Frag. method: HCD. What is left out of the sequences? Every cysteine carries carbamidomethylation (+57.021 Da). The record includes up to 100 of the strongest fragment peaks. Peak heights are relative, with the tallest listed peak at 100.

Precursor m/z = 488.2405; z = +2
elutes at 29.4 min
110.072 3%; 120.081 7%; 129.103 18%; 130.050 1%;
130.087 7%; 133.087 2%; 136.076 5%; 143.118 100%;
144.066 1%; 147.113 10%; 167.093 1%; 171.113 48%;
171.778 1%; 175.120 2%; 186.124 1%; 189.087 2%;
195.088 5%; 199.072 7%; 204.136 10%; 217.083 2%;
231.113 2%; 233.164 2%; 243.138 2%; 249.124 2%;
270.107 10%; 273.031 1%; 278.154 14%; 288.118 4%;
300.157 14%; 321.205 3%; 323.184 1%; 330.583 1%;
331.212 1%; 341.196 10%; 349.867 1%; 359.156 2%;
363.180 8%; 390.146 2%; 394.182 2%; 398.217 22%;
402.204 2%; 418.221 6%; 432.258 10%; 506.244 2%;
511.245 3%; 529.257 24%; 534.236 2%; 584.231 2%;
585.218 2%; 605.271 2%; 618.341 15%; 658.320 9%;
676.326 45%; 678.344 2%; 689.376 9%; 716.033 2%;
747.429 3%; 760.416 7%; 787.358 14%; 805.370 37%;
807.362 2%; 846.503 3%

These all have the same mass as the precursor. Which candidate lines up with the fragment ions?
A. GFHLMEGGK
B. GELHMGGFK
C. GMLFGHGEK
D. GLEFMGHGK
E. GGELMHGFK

D, namely GLEFMGHGK.

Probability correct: 99%
Fragment assignments: 147.113 (y1) | 204.136 (y2) | 341.196 (y3) | 398.217 (y4) | 529.257 (y5) | 676.326 (y6) | 805.370 (y7) | 171.113 (b2) | 300.157 (b3) | 129.103 (y1-H2O) | 130.087 (y1-NH3) | 186.124 (y2-H2O) | 323.184 (y3-H2O) | 787.358 (y7-H2O) | 394.182 (y7-H2O²⁺) | 143.118 (a2) | 167.093 (internal GH-CO) | 195.088 (internal GH) | 110.072 (imm(H)) | 120.081 (imm(F))